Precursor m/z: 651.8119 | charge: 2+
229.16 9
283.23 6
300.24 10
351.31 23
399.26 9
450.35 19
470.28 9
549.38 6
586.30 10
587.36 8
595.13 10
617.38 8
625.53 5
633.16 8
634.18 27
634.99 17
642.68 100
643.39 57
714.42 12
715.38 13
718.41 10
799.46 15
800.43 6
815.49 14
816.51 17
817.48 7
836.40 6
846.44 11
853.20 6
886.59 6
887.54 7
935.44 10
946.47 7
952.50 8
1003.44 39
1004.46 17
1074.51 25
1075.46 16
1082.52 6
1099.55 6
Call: NNAGM[Oxidation]SYVVFGK - 0.99
Modified residues: oxidation on M5
Error: +1.4 ppm
Bond coverage: 9 of 11
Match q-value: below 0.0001
Stretches of unproven order: S6-Y7, G11-K12
Labelled peaks:
  351.31 y3
  450.35 y4
  549.38 y5
  799.46 y7
  946.47 y8
  1003.44 y9
  1074.51 y10
  595.13 y11++
  229.16 b2
  300.24 b3
  853.20 b8
  952.50 b9
  1099.55 b10
  283.23 b3-NH3
  836.40 b8-NH3
  935.44 b9-NH3
  1082.52 b10-NH3
  642.68 parent-H2O++
  800.43 y7 isotope
  1004.46 y9 isotope
  1075.46 y10 isotope

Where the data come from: The study's record names Bathymodiolus thermophilus and Bathymodiolus azoricus. Sample conditions: material: gill tissue. Cleavage enzyme: trypsin. MS2 resolution: low (0.5 m/z tolerance).